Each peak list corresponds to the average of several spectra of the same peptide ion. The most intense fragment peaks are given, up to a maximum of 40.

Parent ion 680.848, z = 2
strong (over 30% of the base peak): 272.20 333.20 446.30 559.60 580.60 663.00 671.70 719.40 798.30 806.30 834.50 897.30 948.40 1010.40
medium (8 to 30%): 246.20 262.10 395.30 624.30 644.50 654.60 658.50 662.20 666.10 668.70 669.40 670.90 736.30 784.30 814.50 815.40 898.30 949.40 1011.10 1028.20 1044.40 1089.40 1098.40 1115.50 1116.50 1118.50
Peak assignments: 948.40 (y(8)) | 333.20 (y(3)) | 671.70 (precursor-H2O(2+)) | 834.50 (y(7)) | 272.20 (a(3)) | 446.30 (y(4)) | 559.60 (y(5) or y(10)(2+)) | 719.40 (y(6)) | 1118.50 (y(10)) | 949.40 (y(8) iso1) | 624.30 (b(6)-H2O) | 1115.50 (b(10)) | 1098.40 (b(10)-NH3) | 246.20 (y(2)) | 1116.50 (b(10) iso1) | 395.30 (b(4)-H2O) | 784.30 (b(7)-H2O)
Top candidate: ELGLNDC[Carbamidomethyl]LLSAR 0.99
Mods: carbamidomethylation on C7 | Calculated monoisotopic mass: 1359.6816 Da | Share of listed intensity explained: 51% | Source protein: Ran GTPase-activating protein 1 (rna1, P41391) | Position in protein: 248-259 | Protein's organism: Schizosaccharomyces pombe

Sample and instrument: Species sampled: Schizosaccharomyces pombe. Dissociation method: CID. Expect fragment mass errors of up to 0.5 m/z.